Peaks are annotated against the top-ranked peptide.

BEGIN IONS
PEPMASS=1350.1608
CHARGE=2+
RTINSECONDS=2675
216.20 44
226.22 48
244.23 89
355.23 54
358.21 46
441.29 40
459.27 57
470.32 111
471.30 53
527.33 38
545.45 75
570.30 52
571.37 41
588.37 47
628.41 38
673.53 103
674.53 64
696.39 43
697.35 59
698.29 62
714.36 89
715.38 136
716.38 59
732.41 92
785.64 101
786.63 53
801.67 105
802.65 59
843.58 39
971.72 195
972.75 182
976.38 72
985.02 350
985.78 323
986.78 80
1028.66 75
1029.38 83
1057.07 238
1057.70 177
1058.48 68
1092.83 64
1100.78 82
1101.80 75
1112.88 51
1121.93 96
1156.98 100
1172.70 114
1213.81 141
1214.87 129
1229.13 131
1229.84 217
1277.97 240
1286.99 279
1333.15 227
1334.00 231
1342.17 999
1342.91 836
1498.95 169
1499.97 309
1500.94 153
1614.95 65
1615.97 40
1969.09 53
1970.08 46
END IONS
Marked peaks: 545.45 -> y_4; 673.53 -> y_5; 801.67 -> y_6; 971.72 -> y_8; 1100.78 -> y_9; 1213.81 -> y_10; 1342.91 -> y_11; 1498.95 -> y_13; 985.02 -> y_17++; 244.23 -> b_2; 358.21 -> b_3; 459.27 -> b_4; 588.37 -> b_5; 732.41 -> b_7; 226.22 -> b_2-H2O; 441.29 -> b_4-H2O; 570.30 -> b_5-H2O; 628.41 -> b_6-NH3; 714.36 -> b_7-H2O; 715.38 -> b_7-NH3; 216.20 -> a_2; 716.38 -> b_7-NH3 13C; 802.65 -> y_6 13C; 1214.87 -> y_10 13C
Plausible peptides:
* NENTEGSPQEDGVELEGLKQRLEK (confidence 99%)
Modified residues: none | Theoretical neutral mass: 2698.3046 Da | Precursor mass error: +0.9 ppm | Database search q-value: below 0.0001 | Source protein: DNA topoisomerase 2-alpha (TOP2A, P11388) | Location: 1241-1264 | Protein's organism: Homo sapiens | Measured neutral mass: 2698.307 Da

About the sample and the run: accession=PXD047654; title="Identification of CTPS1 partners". Sample from Homo sapiens. The sample: strain: HEK293T; material: cells; extract: GFP-Trap immunoprecipitate, on-bead tryptic digest. Cleavage enzyme: trypsin. Precursors were fragmented using HCD; instrument: Orbitrap Fusion. Fragment masses are of low resolution, good to about 0.5 m/z.